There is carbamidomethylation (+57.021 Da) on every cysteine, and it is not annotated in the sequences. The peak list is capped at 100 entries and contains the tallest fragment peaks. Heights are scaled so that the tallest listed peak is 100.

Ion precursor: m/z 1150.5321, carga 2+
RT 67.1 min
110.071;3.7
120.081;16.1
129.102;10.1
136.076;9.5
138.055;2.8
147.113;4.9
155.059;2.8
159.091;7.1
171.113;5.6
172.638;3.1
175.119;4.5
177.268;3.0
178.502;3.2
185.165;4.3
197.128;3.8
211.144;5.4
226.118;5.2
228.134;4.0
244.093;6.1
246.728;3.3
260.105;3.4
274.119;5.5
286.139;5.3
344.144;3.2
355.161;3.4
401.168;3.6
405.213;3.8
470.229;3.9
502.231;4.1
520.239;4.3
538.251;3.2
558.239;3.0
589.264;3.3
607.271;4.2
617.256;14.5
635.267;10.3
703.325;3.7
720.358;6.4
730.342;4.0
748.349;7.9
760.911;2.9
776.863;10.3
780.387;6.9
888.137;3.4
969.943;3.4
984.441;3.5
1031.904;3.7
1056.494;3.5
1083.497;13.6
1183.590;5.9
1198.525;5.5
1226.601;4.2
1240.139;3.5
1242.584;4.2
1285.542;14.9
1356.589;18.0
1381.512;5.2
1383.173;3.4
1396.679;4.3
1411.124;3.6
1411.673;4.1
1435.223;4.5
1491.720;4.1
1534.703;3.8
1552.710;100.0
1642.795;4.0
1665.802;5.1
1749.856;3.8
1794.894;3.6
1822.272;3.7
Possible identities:
1. DDIGSFLPVASDSTDFEESLR (99%)
Modified residues: none
Monoisotopic mass: 2299.0492 Da
Mass error: +0.2 ppm
Bond coverage: 10 of 20
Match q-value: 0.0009
Precursor neutral mass: 2299.050 Da
Peak labels: 175.119 [y1], 780.387 [y6], 1083.497 [y9], 1198.525 [y10], 1285.542 [y11], 1356.589 [y12], 1552.710 [y14], 776.863 [y14^2], 1665.802 [y15], 344.144 [b3], 401.168 [b4], 635.267 [b6], 748.349 [b7], 1534.703 [y14-H2O], 617.256 [b6-H2O], 730.342 [b7-H2O], 607.271 [a6], 720.358 [a7], 171.113 [int(IG)], 197.128 [int(PV)], 211.144 [int(LP)], 286.139 [int(DIG)], 405.213 [int(IGSF)], 120.081 [imm. F]

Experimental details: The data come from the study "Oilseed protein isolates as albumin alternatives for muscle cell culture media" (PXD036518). Recorded for this sample: organism: Brassica napus; material: rapeseed protein isolate; extract: alkaline extraction, acid precipitation, soluble at pH 7.2, ultrafiltration 3 kDa. The protease used was trypsin. Instrument: Orbitrap Exploris 480; fragmentation: HCD.